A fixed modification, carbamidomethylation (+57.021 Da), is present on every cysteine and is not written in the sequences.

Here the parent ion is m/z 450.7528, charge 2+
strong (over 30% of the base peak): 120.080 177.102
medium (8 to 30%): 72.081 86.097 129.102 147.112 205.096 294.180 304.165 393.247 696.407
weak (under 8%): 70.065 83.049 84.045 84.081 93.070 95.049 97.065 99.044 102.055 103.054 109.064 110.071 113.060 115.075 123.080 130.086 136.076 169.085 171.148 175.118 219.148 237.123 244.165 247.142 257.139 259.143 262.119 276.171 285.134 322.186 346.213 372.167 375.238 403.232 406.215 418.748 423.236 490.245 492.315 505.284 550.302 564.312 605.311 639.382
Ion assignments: 72.081 [imm. V] | 84.081 [imm. K-NH3] | 120.080 [imm. F] | 129.102 [y1-H2O] | 130.086 [y1-NH3] | 147.112 [y1] | 177.102 [a2] | 205.096 [b2] | 219.148 [FV-CO internal] | 247.142 [FV internal] | 262.119 [b3] | 276.171 [y2-H2O] | 294.180 [y2] | 304.165 [GFV internal] | 346.213 [FVV internal] | 375.238 [y3-H2O] | 393.247 [y3] | 403.232 [GFVV internal] | 490.245 [b5-H2O] | 492.315 [y4] | 639.382 [y5] | 696.407 [y6]
Sequence: GFGFVVFK (prob. 0.99)
Modified residues: none
Chemical formula: C47H65N9O9
Theoretical neutral mass: 899.4905 Da
Precursor mass error: +0.6 ppm
Explained intensity: 81%
Cleavages seen: 6 of 7
Measured neutral mass: 899.491 Da
Order not shown by the fragments: G1-F2

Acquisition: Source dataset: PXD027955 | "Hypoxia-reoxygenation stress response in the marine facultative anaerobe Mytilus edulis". Taxonomy: Mytilus edulis. Conditions of this sample: material: digestive gland mitochondria; extract: phosphoprotein enrichment; treatment: normoxic control. For digestion, trypsin was used. Acquired on Q Exactive.